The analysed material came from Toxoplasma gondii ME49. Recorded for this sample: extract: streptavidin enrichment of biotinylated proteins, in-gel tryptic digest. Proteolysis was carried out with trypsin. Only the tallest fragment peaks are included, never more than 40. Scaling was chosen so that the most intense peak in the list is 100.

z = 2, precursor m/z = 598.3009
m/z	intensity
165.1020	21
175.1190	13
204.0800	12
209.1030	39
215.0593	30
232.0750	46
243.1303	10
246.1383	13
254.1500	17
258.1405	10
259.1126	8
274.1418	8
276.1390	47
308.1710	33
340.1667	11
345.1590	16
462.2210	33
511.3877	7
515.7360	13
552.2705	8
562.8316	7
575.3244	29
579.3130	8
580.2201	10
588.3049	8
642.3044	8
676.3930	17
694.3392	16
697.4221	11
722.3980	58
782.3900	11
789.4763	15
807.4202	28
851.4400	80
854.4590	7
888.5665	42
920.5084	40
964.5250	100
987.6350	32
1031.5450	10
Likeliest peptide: AC(cam)LEFLWTR (confident)
Chemical formula: C55H82N14O14S; Theoretical neutral mass: 1194.5856 Da; Precursor error: +1.4 ppm; Intensity explained: 38%; Bonds covered: 5 of 8; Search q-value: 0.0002; Neutral mass: 1194.587 Da; Order not fixed by the main ion series: A1-C2, L6-T8
Peak identities: 175.12: y_1 +R; 575.32: y_4 +LWT; 722.40: y_5 +F; 851.44: y_6 +E; 964.53: y_7 +L; 232.08: b_2 +AC(cam); 345.16: b_3 +L; 204.08: a_2